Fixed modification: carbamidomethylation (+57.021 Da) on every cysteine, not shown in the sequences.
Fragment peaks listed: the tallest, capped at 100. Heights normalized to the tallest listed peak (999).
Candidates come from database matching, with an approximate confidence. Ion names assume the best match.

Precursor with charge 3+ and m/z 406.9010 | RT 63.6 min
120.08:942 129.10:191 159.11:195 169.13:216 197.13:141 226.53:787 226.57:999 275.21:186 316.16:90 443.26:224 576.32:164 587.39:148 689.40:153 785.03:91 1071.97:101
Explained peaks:
- 275.21: y2
- 576.32: y4
- 689.40: y5
- 443.26: y7++
- 129.10: y1-H2O
- 316.16: b3-H2O
- 120.08: imm(F)
Peptide call: FSVPVLWDKK
ID confidence: fairly confident
Mods: none
Elemental formula: C60H91N13O14
Calculated monoisotopic mass: 1217.6808 Da
Share of listed intensity explained: 42%
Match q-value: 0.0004
Protein: GST C-terminal domain-containing protein (FOMPIDRAFT_1022961, S8EBU6)
Residues: 161-170
Order taken from the database: F1-V3, P4-V5, W7-D8

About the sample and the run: This one is from Fomitopsis pinicola. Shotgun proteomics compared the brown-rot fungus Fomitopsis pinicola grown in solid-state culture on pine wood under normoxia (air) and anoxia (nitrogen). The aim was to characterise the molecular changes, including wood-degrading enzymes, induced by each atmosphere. The protease used was trypsin. The mass spectrometer used for acquisition was Orbitrap Exploris 480.